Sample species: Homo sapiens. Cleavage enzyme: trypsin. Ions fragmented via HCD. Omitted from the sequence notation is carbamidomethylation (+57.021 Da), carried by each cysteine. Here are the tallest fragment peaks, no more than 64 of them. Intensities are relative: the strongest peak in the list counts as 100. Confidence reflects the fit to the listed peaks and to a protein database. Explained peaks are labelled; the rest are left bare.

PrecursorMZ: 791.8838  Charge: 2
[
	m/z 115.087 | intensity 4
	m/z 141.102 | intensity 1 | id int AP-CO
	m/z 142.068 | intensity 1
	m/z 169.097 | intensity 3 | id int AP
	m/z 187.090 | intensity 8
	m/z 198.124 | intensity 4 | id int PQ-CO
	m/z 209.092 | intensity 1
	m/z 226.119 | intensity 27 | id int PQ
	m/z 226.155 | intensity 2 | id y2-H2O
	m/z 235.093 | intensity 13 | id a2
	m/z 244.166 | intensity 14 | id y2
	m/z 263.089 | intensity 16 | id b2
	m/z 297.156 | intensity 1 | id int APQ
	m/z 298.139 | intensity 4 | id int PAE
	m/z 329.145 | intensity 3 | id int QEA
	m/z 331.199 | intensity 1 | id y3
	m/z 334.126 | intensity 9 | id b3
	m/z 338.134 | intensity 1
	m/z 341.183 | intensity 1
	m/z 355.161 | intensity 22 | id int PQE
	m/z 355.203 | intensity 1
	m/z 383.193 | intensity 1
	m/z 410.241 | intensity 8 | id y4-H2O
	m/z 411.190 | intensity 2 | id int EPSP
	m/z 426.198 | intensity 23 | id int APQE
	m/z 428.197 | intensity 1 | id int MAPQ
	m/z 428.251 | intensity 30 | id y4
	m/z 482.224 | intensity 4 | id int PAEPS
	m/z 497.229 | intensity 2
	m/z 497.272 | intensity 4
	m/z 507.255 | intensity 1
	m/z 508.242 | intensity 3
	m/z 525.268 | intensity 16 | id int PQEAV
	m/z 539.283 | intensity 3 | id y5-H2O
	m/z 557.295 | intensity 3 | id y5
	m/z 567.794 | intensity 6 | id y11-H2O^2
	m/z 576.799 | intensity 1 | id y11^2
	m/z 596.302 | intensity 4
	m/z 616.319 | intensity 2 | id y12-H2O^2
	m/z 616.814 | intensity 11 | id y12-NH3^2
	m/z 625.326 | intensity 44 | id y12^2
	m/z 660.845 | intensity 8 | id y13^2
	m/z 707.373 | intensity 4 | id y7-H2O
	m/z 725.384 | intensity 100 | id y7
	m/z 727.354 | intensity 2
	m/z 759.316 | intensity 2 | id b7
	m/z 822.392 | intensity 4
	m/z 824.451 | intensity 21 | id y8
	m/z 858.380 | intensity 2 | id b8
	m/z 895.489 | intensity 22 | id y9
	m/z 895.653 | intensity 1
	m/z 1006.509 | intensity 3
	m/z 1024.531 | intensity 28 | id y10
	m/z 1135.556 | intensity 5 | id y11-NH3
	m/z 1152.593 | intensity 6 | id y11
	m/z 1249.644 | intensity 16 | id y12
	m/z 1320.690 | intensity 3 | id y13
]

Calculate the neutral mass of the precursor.
1581.753 Da, calculated as (m/z − 1.00728) × 2.

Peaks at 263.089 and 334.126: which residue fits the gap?
The gap equals 71.037 and corresponds to alanine (A), which has a residue mass of 71.037.

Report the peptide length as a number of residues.
15 amino acid residues.

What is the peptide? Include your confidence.
1. MMAPQEAVPAEPSPK	99%

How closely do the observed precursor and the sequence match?
With a calculated m/z of 791.8838, the error comes to 0.0 ppm.

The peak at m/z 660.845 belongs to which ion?
m/z 660.845 is assigned as y13^2, that is, the last 13 residues (APQEAVPAEPSPK), charge 2+.